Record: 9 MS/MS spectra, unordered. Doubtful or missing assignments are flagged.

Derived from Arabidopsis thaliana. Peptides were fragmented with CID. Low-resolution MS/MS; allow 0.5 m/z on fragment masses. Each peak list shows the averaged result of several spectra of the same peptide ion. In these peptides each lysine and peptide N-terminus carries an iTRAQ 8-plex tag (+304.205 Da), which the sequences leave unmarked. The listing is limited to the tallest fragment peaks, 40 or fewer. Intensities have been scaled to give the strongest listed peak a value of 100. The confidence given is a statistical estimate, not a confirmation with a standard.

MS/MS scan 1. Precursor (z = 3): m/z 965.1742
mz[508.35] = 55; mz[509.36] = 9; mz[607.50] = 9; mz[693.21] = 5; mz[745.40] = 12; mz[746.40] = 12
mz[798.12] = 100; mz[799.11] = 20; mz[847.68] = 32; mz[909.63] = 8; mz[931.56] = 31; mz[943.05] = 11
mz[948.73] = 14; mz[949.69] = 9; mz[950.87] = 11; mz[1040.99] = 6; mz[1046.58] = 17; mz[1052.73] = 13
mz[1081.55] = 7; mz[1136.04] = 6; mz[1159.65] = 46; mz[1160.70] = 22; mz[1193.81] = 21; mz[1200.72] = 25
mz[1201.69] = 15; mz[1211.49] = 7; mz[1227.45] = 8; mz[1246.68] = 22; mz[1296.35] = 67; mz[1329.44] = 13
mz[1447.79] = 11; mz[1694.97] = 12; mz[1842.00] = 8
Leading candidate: VVELWDLSSNFVFSEDDVGK (fairly high)
Molecular formula: C118[13C]14H201N29[15N]2O41 | Matched intensity: 65%
Fragment matches:
mz[508.35] = 55 <y_2>; mz[509.36] = 9 <y_2 isotope>; mz[607.50] = 9 <y_3>; mz[693.21] = 5 <unknown>; mz[745.40] = 12 <b_4>; mz[746.40] = 12 <unknown>
mz[798.12] = 100 <b_11^2+>; mz[799.11] = 20 <unknown>; mz[847.68] = 32 <b_12^2+>; mz[909.63] = 8 <unknown>; mz[931.56] = 31 <b_5>; mz[943.05] = 11 <unknown>
mz[948.73] = 14 <unknown>; mz[949.69] = 9 <unknown>; mz[950.87] = 11 <unknown>; mz[1040.99] = 6 <unknown>; mz[1046.58] = 17 <b_6>; mz[1052.73] = 13 <unknown>
mz[1081.55] = 7 <unknown>; mz[1136.04] = 6 <b_17-NH3^2+>; mz[1159.65] = 46 <b_7>; mz[1160.70] = 22 <b_7 isotope>; mz[1193.81] = 21 <b_18^2+>; mz[1200.72] = 25 <y_8>
mz[1201.69] = 15 <y_8 isotope>; mz[1211.49] = 7 <unknown>; mz[1227.45] = 8 <unknown>; mz[1246.68] = 22 <b_8>; mz[1296.35] = 67 <unknown>; mz[1329.44] = 13 <unknown>
mz[1447.79] = 11 <b_10>; mz[1694.97] = 12 <unknown>; mz[1842.00] = 8 <unknown>

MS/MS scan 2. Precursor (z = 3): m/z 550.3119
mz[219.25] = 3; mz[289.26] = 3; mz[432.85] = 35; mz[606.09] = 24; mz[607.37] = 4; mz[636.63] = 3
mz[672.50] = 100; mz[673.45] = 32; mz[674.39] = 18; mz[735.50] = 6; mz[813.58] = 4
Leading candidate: EGPFELPLSSIR (low)
Fragment matches:
mz[219.25] = 3 <unknown>; mz[289.26] = 3 <unknown>; mz[432.85] = 35 <b_5^2+>; mz[606.09] = 24 <unknown>; mz[607.37] = 4 <unknown>; mz[636.63] = 3 <unknown>
mz[672.50] = 100 <y_6>; mz[673.45] = 32 <y_6 isotope>; mz[674.39] = 18 <unknown>; mz[735.50] = 6 <b_4>; mz[813.58] = 4 <unknown>

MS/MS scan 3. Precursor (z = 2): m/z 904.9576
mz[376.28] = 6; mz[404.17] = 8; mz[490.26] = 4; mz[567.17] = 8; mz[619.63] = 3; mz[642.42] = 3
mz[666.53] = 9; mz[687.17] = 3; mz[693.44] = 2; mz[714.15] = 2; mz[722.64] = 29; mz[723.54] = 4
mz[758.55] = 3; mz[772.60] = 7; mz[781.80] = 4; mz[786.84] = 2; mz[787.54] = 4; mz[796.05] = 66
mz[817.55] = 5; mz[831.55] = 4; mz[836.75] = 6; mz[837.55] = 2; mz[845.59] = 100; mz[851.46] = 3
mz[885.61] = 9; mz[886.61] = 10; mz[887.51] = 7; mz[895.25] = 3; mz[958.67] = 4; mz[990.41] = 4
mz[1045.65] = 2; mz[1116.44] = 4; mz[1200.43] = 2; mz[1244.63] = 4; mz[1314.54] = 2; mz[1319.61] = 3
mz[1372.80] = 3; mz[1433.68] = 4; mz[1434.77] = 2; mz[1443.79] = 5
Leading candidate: ANPNADASAQQAFVT (fairly high)
Molecular formula: C70[13C]7H121N22[15N]O27 | Matched intensity: 16%
Fragment matches:
mz[376.28] = 6 <b_1>; mz[404.17] = 8 <unknown>; mz[490.26] = 4 <b_2>; mz[567.17] = 8 <unknown>; mz[619.63] = 3 <unknown>; mz[642.42] = 3 <unknown>
mz[666.53] = 9 <unknown>; mz[687.17] = 3 <unknown>; mz[693.44] = 2 <y_6>; mz[714.15] = 2 <unknown>; mz[722.64] = 29 <unknown>; mz[723.54] = 4 <unknown>
mz[758.55] = 3 <unknown>; mz[772.60] = 7 <b_5>; mz[781.80] = 4 <unknown>; mz[786.84] = 2 <unknown>; mz[787.54] = 4 <unknown>; mz[796.05] = 66 <unknown>
mz[817.55] = 5 <unknown>; mz[831.55] = 4 <unknown>; mz[836.75] = 6 <unknown>; mz[837.55] = 2 <unknown>; mz[845.59] = 100 <unknown>; mz[851.46] = 3 <y_8>
mz[885.61] = 9 <unknown>; mz[886.61] = 10 <unknown>; mz[887.51] = 7 <b_6>; mz[895.25] = 3 <unknown>; mz[958.67] = 4 <unknown>; mz[990.41] = 4 <unknown>
mz[1045.65] = 2 <b_8>; mz[1116.44] = 4 <b_9>; mz[1200.43] = 2 <unknown>; mz[1244.63] = 4 <b_10>; mz[1314.54] = 2 <unknown>; mz[1319.61] = 3 <y_13>
mz[1372.80] = 3 <b_11>; mz[1433.68] = 4 <y_14>; mz[1434.77] = 2 <y_14 isotope>; mz[1443.79] = 5 <b_12>

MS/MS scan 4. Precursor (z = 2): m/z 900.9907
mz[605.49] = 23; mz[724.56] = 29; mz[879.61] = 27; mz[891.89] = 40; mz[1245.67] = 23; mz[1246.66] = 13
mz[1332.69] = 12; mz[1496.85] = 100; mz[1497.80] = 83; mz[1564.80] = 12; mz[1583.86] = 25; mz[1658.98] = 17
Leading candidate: AVEWDATWSK (low)
Fragment matches:
mz[605.49] = 23 <unknown>; mz[724.56] = 29 <y_3>; mz[879.61] = 27 <y_5-NH3>; mz[891.89] = 40 <precursor-H2O^2+>; mz[1245.67] = 23 <b_8-H2O>; mz[1246.66] = 13 <b_8-H2O isotope>
mz[1332.69] = 12 <b_9-H2O>; mz[1496.85] = 100 <unknown>; mz[1497.80] = 83 <unknown>; mz[1564.80] = 12 <unknown>; mz[1583.86] = 25 <unknown>; mz[1658.98] = 17 <unknown>

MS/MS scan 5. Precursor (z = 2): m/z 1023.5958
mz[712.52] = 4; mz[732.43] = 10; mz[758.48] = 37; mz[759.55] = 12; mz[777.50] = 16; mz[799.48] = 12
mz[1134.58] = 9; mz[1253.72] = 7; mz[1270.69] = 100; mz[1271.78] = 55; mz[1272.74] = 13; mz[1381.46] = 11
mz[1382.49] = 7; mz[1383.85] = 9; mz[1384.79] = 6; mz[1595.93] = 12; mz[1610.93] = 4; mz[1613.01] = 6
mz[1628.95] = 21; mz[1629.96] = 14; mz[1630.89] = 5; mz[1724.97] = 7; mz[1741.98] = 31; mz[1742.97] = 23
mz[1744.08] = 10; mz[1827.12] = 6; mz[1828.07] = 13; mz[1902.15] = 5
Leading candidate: LSGTIPNFLSNFK (high)
Molecular formula: C81[13C]14H152N22[15N]2O25 | Matched intensity: 65%
Fragment matches:
mz[712.52] = 4 <y_3>; mz[732.43] = 10 <unknown>; mz[758.48] = 37 <b_5-H2O>; mz[759.55] = 12 <b_5-H2O isotope>; mz[777.50] = 16 <unknown>; mz[799.48] = 12 <y_4>
mz[1134.58] = 9 <b_8>; mz[1253.72] = 7 <y_8-NH3>; mz[1270.69] = 100 <y_8>; mz[1271.78] = 55 <y_8 isotope>; mz[1272.74] = 13 <unknown>; mz[1381.46] = 11 <unknown>
mz[1382.49] = 7 <unknown>; mz[1383.85] = 9 <y_9>; mz[1384.79] = 6 <y_9 isotope>; mz[1595.93] = 12 <b_12>; mz[1610.93] = 4 <y_12-H2O>; mz[1613.01] = 6 <unknown>
mz[1628.95] = 21 <y_12>; mz[1629.96] = 14 <y_12 isotope>; mz[1630.89] = 5 <unknown>; mz[1724.97] = 7 <unknown>; mz[1741.98] = 31 <unknown>; mz[1742.97] = 23 <unknown>
mz[1744.08] = 10 <unknown>; mz[1827.12] = 6 <unknown>; mz[1828.07] = 13 <unknown>; mz[1902.15] = 5 <unknown>

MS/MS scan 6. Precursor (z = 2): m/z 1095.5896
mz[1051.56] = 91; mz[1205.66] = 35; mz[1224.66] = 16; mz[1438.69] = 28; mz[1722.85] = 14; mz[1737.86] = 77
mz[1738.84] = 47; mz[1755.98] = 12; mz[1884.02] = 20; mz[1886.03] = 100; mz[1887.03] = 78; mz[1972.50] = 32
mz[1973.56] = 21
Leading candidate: MQNELMTATNSLTK (low)
Fragment matches:
mz[1051.56] = 91 <b_6>; mz[1205.66] = 35 <b_8-H2O>; mz[1224.66] = 16 <unknown>; mz[1438.69] = 28 <b_10>; mz[1722.85] = 14 <b_13-NH3>; mz[1737.86] = 77 <y_13-NH3>
mz[1738.84] = 47 <y_13-NH3 isotope>; mz[1755.98] = 12 <unknown>; mz[1884.02] = 20 <unknown>; mz[1886.03] = 100 <unknown>; mz[1887.03] = 78 <unknown>; mz[1972.50] = 32 <unknown>
mz[1973.56] = 21 <unknown>

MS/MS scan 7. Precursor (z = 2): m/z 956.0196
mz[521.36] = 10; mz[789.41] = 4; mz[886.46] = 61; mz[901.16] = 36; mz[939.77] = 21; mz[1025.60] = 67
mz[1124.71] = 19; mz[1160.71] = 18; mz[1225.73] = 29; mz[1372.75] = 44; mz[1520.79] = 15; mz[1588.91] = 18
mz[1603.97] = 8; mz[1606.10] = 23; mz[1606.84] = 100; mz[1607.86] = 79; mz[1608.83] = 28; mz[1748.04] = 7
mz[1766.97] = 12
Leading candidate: SFFTVSGEVDSK (fairly high)
Molecular formula: C72[13C]14H135N19[15N]2O27 | Matched intensity: 38%
Fragment matches:
mz[521.36] = 10 <b_2-H2O or y_2-NH3>; mz[789.41] = 4 <unknown>; mz[886.46] = 61 <b_5>; mz[901.16] = 36 <unknown>; mz[939.77] = 21 <unknown>; mz[1025.60] = 67 <y_7>
mz[1124.71] = 19 <y_8>; mz[1160.71] = 18 <unknown>; mz[1225.73] = 29 <y_9>; mz[1372.75] = 44 <y_10>; mz[1520.79] = 15 <unknown>; mz[1588.91] = 18 <unknown>
mz[1603.97] = 8 <unknown>; mz[1606.10] = 23 <unknown>; mz[1606.84] = 100 <unknown>; mz[1607.86] = 79 <unknown>; mz[1608.83] = 28 <unknown>; mz[1748.04] = 7 <unknown>
mz[1766.97] = 12 <unknown>

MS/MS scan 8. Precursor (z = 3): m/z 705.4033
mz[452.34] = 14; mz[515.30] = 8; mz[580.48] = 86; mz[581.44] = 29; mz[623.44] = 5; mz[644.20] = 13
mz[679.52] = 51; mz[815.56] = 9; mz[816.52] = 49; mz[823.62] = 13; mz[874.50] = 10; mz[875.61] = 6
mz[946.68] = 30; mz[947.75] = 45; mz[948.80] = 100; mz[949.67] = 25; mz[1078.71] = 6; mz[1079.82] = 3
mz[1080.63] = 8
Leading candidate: AVDIIGFGTGAEVEK (low)
Fragment matches:
mz[452.34] = 14 <unknown>; mz[515.30] = 8 <unknown>; mz[580.48] = 86 <y_2>; mz[581.44] = 29 <y_2 isotope>; mz[623.44] = 5 <unknown>; mz[644.20] = 13 <unknown>
mz[679.52] = 51 <y_3>; mz[815.56] = 9 <unknown>; mz[816.52] = 49 <b_5>; mz[823.62] = 13 <b_14-H2O^2+>; mz[874.50] = 10 <unknown>; mz[875.61] = 6 <unknown>
mz[946.68] = 30 <unknown>; mz[947.75] = 45 <unknown>; mz[948.80] = 100 <unknown>; mz[949.67] = 25 <unknown>; mz[1078.71] = 6 <unknown>; mz[1079.82] = 3 <unknown>
mz[1080.63] = 8 <unknown>

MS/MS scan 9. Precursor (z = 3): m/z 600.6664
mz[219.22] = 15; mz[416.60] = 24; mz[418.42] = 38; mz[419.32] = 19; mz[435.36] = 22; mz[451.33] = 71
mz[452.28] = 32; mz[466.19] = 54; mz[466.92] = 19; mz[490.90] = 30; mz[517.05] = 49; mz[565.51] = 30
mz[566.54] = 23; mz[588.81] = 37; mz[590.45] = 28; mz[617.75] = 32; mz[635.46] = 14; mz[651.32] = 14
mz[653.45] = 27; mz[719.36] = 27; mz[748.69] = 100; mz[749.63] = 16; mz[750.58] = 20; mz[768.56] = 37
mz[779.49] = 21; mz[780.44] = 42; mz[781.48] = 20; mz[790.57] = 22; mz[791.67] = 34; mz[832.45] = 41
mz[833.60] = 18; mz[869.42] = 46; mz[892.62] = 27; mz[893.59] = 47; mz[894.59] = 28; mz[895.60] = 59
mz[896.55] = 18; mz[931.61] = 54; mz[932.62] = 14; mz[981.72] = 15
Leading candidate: DGIELVTDSDK (high)
Molecular formula: C63[13C]14H130N18[15N]2O28 | Matched intensity: 46%
Fragment matches:
mz[219.22] = 15 <unknown>; mz[416.60] = 24 <unknown>; mz[418.42] = 38 <unknown>; mz[419.32] = 19 <unknown>; mz[435.36] = 22 <y_5^2+>; mz[451.33] = 71 <y_1>
mz[452.28] = 32 <unknown>; mz[466.19] = 54 <b_6^2+>; mz[466.92] = 19 <unknown>; mz[490.90] = 30 <unknown>; mz[517.05] = 49 <b_7^2+>; mz[565.51] = 30 <b_8-H2O^2+>
mz[566.54] = 23 <unknown>; mz[588.81] = 37 <unknown>; mz[590.45] = 28 <b_3>; mz[617.75] = 32 <b_9^2+>; mz[635.46] = 14 <y_3-H2O>; mz[651.32] = 14 <unknown>
mz[653.45] = 27 <y_3>; mz[719.36] = 27 <b_4>; mz[748.69] = 100 <unknown>; mz[749.63] = 16 <unknown>; mz[750.58] = 20 <y_4-H2O>; mz[768.56] = 37 <y_4>
mz[779.49] = 21 <unknown>; mz[780.44] = 42 <unknown>; mz[781.48] = 20 <unknown>; mz[790.57] = 22 <unknown>; mz[791.67] = 34 <unknown>; mz[832.45] = 41 <b_5>
mz[833.60] = 18 <b_5 isotope>; mz[869.42] = 46 <y_5>; mz[892.62] = 27 <unknown>; mz[893.59] = 47 <unknown>; mz[894.59] = 28 <unknown>; mz[895.60] = 59 <unknown>
mz[896.55] = 18 <unknown>; mz[931.61] = 54 <b_6>; mz[932.62] = 14 <b_6 isotope>; mz[981.72] = 15 <unknown>